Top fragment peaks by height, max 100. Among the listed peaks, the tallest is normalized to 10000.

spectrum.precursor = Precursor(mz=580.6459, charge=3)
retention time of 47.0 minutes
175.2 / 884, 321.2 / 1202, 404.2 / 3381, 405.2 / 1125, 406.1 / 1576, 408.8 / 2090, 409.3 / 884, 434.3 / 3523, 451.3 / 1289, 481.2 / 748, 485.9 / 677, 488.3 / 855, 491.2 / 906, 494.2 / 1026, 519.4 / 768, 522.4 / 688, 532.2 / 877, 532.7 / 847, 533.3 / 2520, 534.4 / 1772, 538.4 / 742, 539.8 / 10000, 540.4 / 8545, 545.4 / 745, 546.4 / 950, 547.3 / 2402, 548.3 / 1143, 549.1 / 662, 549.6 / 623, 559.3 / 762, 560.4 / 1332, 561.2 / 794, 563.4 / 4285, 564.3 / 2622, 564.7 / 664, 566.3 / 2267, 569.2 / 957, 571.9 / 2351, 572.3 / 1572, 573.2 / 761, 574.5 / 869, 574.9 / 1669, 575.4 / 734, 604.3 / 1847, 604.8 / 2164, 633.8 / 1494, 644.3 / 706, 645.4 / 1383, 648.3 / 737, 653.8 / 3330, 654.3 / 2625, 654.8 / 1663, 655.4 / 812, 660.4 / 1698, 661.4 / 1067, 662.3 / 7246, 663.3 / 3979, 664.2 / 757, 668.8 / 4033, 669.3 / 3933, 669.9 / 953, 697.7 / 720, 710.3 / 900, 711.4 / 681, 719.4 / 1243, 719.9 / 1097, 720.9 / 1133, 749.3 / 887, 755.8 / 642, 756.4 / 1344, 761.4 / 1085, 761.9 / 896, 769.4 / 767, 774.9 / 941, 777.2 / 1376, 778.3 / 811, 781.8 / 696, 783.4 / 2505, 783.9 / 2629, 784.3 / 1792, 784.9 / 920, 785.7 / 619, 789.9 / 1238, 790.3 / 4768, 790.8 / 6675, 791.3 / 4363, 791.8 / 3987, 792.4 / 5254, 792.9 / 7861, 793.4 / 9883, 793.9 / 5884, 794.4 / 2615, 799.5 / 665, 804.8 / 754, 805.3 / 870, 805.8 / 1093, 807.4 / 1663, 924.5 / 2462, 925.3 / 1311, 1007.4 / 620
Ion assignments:
175.2 → y(1)
404.2 → y(3)
405.2 → y(3) isotope
408.8 → b(4)++
434.3 → b(1)
519.4 → a(2)
533.3 → y(4)
539.8 → b(6)++
547.3 → b(2)
548.3 → b(2) isotope
574.9 → precursor-H2O+++
604.8 → b(7)++
644.3 → y(5)-H2O
653.8 → y(10)++
660.4 → b(3)
662.3 → y(5)
663.3 → y(5) isotope
668.8 → b(8)++
719.4 → b(9)++
777.2 → y(6)
778.3 → y(6) isotope
783.4 → b(10)++
799.5 → b(4)-NH3
924.5 → y(7)
925.3 → y(7) isotope
Peptide candidates:
1. [TMTpro]-ELIRFDEETQR 99%
PTMs: a TMTpro tag on the N-terminus; Molecular formula: C69[13C]7H123N19[15N]2O25; Theoretical neutral mass: 1738.9175 Da; Explained intensity: 31%; Cleavages seen: 10 of 10; Order not shown by the fragments: none

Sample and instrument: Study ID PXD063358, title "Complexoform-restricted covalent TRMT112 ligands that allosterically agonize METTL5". The specimen is from Homo sapiens. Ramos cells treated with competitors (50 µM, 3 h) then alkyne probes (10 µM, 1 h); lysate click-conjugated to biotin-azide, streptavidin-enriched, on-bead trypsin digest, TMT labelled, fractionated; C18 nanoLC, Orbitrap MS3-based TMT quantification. Recorded for this sample: strain: Ramos; material: cells; extract: streptavidin enrichment of probe-labelled proteins (protein-directed ABPP); method: TMT multiplex, MS3, Orbitrap; multiplexed conditions: DMSO or competitors FWG-1A, FWG-1B, FWG-2A, FWG-2B (50 µM, 3 h) followed by alkyne probes FWG-3A, FWG-3B, FWG-4A, FWG-4B (10 µM, 1 h); fraction: 05. The proteins were cleaved with trypsin. Fragmentation by CID. Expect fragment mass errors of up to 0.5 m/z.